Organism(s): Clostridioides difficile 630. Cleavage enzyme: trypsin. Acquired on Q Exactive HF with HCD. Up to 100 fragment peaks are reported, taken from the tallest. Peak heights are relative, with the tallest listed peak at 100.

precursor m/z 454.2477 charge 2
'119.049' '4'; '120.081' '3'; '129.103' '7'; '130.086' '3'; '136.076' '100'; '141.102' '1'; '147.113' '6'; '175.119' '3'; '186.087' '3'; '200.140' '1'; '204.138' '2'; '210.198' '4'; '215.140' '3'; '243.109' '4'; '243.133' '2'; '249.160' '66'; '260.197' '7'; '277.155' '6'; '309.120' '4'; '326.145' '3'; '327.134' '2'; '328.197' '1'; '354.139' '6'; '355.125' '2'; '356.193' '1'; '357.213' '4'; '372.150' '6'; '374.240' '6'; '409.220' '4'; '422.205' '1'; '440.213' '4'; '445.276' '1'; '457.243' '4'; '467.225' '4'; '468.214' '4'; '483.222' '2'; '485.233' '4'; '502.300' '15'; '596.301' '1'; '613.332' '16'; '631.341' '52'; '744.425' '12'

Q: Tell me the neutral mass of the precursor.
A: Applying (m/z − 1.00728) × 2 yields 906.481 Da.

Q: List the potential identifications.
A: {"YIEGANLK": "very high, 99%"}

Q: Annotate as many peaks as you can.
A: y1 (147.113), y2 (260.197), y3 (374.240), y4 (445.276), y5 (502.300), y6 (631.341), y7 (744.425), b2 (277.155), y1-H2O (129.103), y1-NH3 (130.086), y3-NH3 (357.213), y6-H2O (613.332), a2 (249.160), int(AN) (186.087), int(IE-CO) (215.140), int(GAN) (243.109), int(IE) (243.133), int(GANL) (356.193), int(EGAN) (372.150), Imm-Y (136.076)

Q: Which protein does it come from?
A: Aminotransferase (CD630_30320, Q184M0), residues 9 to 16.

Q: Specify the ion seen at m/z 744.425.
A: Peak m/z 744.425 -> y7: the last 7 residues (IEGANLK), charge 1+.